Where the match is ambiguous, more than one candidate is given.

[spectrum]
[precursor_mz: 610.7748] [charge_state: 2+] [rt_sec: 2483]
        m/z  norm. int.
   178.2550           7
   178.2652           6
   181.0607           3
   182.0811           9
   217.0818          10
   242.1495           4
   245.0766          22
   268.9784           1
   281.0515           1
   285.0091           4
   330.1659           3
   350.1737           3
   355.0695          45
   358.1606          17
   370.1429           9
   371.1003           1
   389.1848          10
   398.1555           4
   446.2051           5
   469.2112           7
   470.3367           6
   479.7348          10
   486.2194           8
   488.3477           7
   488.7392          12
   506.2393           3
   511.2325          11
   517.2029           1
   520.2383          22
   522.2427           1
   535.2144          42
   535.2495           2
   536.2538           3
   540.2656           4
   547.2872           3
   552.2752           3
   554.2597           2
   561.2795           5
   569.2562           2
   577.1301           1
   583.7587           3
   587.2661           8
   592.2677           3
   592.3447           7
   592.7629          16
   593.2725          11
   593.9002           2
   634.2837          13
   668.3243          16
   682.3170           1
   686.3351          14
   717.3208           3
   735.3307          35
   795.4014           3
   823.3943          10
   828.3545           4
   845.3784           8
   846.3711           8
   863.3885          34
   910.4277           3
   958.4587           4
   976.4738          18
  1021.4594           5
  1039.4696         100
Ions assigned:
1039.4696 b9
535.2144 y4
735.3307 y6
863.3885 y7
245.0766 b2
520.2383 b9^2
976.4738 y8
358.1606 b3
668.3243 b6-H2O
686.3351 b6
634.2837 y5
488.7392 y8^2
511.2325 b9-H2O^2
217.0818 a2
823.3943 b7
479.7348 y8-H2O^2
182.0811 y1
587.2661 b5
845.3784 y7-H2O
486.2194 b4
1021.4594 b9-H2O
958.4587 y8-H2O
242.1495 int. IQ
398.1555 y3
330.1659 a3
795.4014 a7
910.4277 b8
717.3208 y6-H2O
569.2562 b5-H2O
517.2029 y4-H2O
Peptide: DEIQTVHSEY - high
Modifications: none
Chemical formula: C52H77N13O21
Mass error: -0.5 ppm
Intensity explained: 69%
Backbone bonds with an ion: 8 of 9
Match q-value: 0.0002
Protein match: Histone deacetylase 5 (HDAC5, Q9UQL6)
Residues the ladder does not order: D1-E2

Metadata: The sample was obtained from Homo sapiens. Sample conditions: material: brain tumor tissue; clinical group: medulloblastoma; extract: HLA class I immunoprecipitation (W6/32). Keep in mind that nobody digested this sample with a protease before measuring it. Recorded with CID fragmentation (instrument: Orbitrap Fusion Lumos).